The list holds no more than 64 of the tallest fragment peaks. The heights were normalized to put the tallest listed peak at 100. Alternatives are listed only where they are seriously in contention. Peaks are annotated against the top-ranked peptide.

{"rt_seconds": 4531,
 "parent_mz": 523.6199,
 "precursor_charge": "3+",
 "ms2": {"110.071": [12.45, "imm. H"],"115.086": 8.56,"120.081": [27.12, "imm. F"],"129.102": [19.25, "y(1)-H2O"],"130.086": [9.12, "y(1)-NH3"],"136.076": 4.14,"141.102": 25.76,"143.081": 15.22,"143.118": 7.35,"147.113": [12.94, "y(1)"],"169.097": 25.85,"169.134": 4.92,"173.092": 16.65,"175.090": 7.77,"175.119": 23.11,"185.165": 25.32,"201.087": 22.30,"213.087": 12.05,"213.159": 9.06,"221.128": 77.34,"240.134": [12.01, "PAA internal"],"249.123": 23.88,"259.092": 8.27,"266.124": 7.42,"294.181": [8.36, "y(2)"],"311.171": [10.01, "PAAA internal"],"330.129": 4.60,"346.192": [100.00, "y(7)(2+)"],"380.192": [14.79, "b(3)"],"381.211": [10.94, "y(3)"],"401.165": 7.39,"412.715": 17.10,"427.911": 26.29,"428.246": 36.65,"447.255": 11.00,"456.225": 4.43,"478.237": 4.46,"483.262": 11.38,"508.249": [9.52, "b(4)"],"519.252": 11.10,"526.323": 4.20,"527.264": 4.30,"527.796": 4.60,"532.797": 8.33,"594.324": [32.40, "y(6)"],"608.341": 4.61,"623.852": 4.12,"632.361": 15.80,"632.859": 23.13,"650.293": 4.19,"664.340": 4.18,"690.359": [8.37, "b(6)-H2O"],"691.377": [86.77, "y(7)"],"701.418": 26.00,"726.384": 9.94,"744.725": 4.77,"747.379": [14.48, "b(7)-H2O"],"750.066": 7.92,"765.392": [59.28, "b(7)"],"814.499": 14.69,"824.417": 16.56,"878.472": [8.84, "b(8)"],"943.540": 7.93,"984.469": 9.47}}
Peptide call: ELHQSLGIPAAASFK
P(correct): 0.99
Mods: none
Backbone bonds with an ion: 8 of 14
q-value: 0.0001
Residues whose order the peaks leave open: E1-H3, S5-G7

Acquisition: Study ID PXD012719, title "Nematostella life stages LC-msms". The sample was sourced from Nematostella vectensis. Peptides were generated by digestion with trypsin. Setup: Q Exactive, HCD.